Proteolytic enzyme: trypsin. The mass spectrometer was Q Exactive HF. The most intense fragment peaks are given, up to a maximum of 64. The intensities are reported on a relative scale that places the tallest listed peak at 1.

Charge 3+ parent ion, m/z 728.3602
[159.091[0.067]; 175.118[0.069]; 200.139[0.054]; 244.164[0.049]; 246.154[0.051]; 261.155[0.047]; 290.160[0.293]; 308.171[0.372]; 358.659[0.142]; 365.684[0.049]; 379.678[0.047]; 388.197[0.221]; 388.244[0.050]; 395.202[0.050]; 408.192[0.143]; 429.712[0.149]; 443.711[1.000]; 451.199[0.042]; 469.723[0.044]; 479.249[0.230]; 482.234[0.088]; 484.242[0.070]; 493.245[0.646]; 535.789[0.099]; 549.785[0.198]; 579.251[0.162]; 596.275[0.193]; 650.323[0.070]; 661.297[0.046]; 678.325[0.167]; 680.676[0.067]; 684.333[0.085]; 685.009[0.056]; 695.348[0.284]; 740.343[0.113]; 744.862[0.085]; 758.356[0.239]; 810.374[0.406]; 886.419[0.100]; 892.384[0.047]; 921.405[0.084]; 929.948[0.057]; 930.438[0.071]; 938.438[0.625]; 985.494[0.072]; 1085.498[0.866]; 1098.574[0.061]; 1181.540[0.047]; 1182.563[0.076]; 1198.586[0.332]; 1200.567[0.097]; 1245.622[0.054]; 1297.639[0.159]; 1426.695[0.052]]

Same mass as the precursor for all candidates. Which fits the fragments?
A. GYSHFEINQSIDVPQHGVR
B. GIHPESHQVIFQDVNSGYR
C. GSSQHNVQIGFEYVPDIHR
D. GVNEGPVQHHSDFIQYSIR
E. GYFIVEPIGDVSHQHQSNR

Answer: B

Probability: 99%
Peak labels:
175.118 → y1
395.202 → y3
482.234 → y4
596.275 → y5
695.348 → y6
810.374 → y7
938.438 → y8
469.723 → y8²⁺
1085.498 → y9
1198.586 → y10
1297.639 → y11
308.171 → b3
758.356 → b7
379.678 → b7²⁺
886.419 → b8
443.711 → b8²⁺
985.494 → b9
493.245 → b9²⁺
1098.574 → b10
549.785 → b10²⁺
1245.622 → b11
744.862 → b13²⁺
579.251 → y5-NH3
678.325 → y6-NH3
921.405 → y8-NH3
1181.540 → y10-NH3
929.948 → y16-NH3²⁺
290.160 → b3-H2O
740.343 → b7-H2O
484.242 → b9-H2O²⁺